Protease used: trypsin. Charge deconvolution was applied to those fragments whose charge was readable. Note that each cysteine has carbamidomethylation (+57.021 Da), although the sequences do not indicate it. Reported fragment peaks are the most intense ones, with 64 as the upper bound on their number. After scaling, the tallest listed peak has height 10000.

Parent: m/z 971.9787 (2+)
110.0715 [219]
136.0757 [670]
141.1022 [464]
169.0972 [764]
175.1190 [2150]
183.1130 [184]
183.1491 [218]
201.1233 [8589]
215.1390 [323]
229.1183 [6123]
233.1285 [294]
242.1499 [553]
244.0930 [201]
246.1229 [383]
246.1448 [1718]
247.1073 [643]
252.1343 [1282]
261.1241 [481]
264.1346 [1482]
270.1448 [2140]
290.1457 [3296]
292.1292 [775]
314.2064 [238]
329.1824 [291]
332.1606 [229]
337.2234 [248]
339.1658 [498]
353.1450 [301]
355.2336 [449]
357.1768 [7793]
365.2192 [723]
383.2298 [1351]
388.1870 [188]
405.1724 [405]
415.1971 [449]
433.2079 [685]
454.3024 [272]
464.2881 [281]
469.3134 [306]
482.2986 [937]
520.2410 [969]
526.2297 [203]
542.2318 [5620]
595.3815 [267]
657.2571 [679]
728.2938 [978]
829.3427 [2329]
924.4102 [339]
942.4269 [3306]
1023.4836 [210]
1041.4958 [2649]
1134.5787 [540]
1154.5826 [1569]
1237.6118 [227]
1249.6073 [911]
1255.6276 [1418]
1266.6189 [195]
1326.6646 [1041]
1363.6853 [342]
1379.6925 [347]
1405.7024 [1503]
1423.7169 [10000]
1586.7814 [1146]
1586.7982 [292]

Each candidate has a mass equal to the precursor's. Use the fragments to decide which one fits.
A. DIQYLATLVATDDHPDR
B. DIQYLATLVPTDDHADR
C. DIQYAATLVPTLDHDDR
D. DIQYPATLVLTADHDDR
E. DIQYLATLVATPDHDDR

DIQYPATLVLTADHDDR, choice D. Matched b and y ions by option: 7 for A, 9 for B, 10 for C, 17 for D and 10 for E.

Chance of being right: 99%
Labelled peaks: 1423.72 y13, 201.12 a2, 357.18 b3, 229.12 b2, 542.23 y4, 942.43 y8, 290.15 y2, 1041.50 y9, 829.34 y7, 175.12 y1, 270.14 PAT internal, 1154.58 y10, 1405.70 y13-H2O, 264.13 QY-CO internal, 1255.63 y11, 383.23 PATL internal, 252.13 PAT-H2O internal, 1586.78 y14, 1326.66 y12, 728.29 y6, 520.24 b4, 482.30 PATLV internal, 292.13 QY internal, 169.10 PA internal, 433.21 YPAT internal, 657.26 y5, 136.08 immonium Y, 242.15 IQ internal, 339.17 b3-H2O, 261.12 YP internal, 141.10 PA-CO internal, 405.17 y3, 924.41 y8-H2O, 215.14 TL internal, 233.13 YP-CO internal, 329.18 a3, 595.38 PATLVL internal, 314.21 TLV internal, 332.16 YPA internal, 1237.61 y11-H2O, 110.07 immonium H, 1023.48 y9-H2O